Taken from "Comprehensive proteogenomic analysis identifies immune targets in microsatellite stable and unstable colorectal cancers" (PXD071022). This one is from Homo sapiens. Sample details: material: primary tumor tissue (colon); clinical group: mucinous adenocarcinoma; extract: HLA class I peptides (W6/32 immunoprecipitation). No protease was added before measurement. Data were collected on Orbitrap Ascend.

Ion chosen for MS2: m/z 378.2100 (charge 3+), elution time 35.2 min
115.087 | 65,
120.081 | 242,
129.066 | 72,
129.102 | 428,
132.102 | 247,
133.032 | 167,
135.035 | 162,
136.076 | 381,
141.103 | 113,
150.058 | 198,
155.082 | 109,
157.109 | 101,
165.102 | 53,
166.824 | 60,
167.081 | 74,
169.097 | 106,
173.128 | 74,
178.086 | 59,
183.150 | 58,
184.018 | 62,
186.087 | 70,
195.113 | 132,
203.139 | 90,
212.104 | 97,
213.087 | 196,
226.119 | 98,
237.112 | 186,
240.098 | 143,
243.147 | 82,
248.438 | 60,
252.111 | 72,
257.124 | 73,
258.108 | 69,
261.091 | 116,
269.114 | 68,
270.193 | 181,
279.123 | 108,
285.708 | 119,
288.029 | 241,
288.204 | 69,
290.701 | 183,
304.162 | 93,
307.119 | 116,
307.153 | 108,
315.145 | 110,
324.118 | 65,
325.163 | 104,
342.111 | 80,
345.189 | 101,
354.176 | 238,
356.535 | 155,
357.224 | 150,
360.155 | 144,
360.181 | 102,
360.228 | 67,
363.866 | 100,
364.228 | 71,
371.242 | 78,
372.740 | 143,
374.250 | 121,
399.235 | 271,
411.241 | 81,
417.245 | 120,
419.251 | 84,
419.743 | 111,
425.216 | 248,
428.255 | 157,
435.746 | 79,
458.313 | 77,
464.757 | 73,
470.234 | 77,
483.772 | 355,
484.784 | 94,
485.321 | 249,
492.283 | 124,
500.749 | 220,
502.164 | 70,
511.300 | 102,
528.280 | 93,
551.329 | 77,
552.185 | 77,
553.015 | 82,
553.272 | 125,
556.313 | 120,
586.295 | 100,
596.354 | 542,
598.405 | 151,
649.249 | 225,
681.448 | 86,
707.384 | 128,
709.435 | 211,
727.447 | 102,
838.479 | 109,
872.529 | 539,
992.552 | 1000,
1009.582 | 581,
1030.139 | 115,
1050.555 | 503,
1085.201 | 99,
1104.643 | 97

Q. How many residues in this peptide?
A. Residue count: 9.

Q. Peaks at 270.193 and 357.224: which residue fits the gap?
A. For a gap of 87.031, the match is serine (S), with residue mass 87.032.

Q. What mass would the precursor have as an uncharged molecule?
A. M = (m/z − 1.00728) × 3 = 1131.608 Da.

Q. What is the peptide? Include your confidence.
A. {"RISKLEQQM": "confident"}

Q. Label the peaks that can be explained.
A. 150.06 = y1; 261.09 = y2-NH3; 270.19 = b2; 290.70 = b5-H2O++; 357.22 = b3; 364.23 = b6++; 419.25 = b7-H2O++; 419.74 = b7-NH3++; 428.26 = b7++; 483.77 = b8-NH3++; 485.32 = b4; 492.28 = b8++; 598.41 = b5; 709.44 = b6-H2O; 727.45 = b6; 838.48 = b7-NH3

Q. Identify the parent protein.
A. Coronin-1C (CORO1C, Q9ULV4), residues 461 to 469.

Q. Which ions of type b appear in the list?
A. b2, b3, b4, b5, b6, b7 and b8.

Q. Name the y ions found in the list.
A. y1.